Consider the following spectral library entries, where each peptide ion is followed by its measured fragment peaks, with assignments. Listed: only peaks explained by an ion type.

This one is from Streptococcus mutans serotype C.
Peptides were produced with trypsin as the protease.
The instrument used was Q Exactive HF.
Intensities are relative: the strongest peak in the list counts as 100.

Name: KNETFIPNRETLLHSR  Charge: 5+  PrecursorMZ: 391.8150
175.119[26](y1) 191.104[5](y3-18^2) 200.109[44](y3^2) 243.145[15](b2) 251.150[6](int. LH) 262.151[33](y2)
368.203[6](int. PNR) 372.191[6](b3) 399.210[100](y3) 408.226[52](y10^3) 455.224[10](b4-18) 473.240[18](b4)
512.295[50](y4) 563.314[22](y9^2) 592.309[6](a5) 598.291[33](int. PNRET) 602.291[19](b5-18) 611.836[55](y10^2)
620.304[52](b5) 625.378[6](y5) 711.378[44](int. PNRETL)
How sure: almost certain, 99%

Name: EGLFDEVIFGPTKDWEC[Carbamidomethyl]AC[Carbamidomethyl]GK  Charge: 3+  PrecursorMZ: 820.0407
169.060[44](b2-18) 187.071[95](b2) 204.134[41](y2) 229.118[21](int. EV) 245.076[65](int. DE) 263.102[54](int. FD)
282.144[22](b3-18) 300.155[42](b3) 344.144[76](int. DEV) 364.164[66](y3) 376.186[17](int. LFD) 392.145[63](int. FDE)
429.212[29](b4-18) 435.201[32](y4) 457.229[19](int. DEVI) 491.212[40](int. FDEV) 544.239[48](b5-18) 595.231[55](y5)
673.280[35](b6-18) 676.290[37](y11^2) 704.801[83](y12^2) 724.272[33](y6) 778.336[98](y13^2) 834.878[71](y14^2)
884.412[37](y15^2) 910.353[56](y7) 948.933[31](y16^2) 1006.447[62](y17^2) 1025.379[71](y8) 1079.983[41](y18^2)
1153.476[28](y9) 1254.523[17](y10) 1351.575[57](y11) 1408.596[100](y12) 1555.667[78](y13) 1668.758[20](y14)
How sure: almost certain, 99%